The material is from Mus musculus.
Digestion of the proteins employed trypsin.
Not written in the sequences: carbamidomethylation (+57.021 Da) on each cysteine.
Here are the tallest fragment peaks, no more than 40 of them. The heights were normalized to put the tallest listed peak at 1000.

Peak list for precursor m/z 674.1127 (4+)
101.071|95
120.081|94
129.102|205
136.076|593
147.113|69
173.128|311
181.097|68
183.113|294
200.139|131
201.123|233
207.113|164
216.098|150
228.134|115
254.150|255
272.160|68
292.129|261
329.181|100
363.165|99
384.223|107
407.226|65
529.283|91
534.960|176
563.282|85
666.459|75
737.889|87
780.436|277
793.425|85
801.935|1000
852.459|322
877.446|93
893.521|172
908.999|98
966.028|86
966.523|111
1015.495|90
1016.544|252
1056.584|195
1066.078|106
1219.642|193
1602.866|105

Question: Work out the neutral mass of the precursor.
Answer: M = (m/z − 1.00728) × 4 = 2692.422 Da.

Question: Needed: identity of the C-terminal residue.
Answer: Lysine, written K.

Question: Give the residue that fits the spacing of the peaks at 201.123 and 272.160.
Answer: gap=71.037; residue=alanine (A); residue mass=71.037

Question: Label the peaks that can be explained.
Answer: y13 2+ at 801.94, Y immonium at 136.08, y14 2+ at 852.46, a2 at 173.13, b2-H2O at 183.11, y6 at 780.44, int. YQ at 292.13, b3-H2O at 254.15, y17 2+ at 1016.54, b2 at 201.12, y1-H2O at 129.10, y8 at 1056.58, y9 at 1219.64, y13 3+ at 534.96, y7 at 893.52, int. TN at 216.10, int. QV-CO at 200.14, int. QV at 228.13, y16 2+ 13C at 966.52, int. PGTK at 384.22, y18 2+ at 1066.08, y13 at 1602.87, int. QVT at 329.18, int. AYQ at 363.17, y15 2+ at 909.00, Q immonium at 101.07, b8 at 877.45, y16 2+ at 966.03, y13-NH3 2+ at 793.43, b5 at 563.28, y1 at 147.11, b3 at 272.16

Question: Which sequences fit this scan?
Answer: LSAYQVTNLTPGTKYYISYRVQK, very strong, 99%

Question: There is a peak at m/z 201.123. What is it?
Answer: The peak at m/z 201.123 is b2: the first 2 residues (LS), charge 1+.

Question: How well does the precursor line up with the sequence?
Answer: Since the calculated m/z is 674.1129, the error works out to -0.3 ppm.

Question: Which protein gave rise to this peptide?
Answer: Uroplakin-2 (Upk2, P38575), residues 101 to 123.

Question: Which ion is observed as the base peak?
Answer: m/z 801.935 represents y13 2+, namely the last 13 residues (PGTKYYISYRVQK), charge 2+.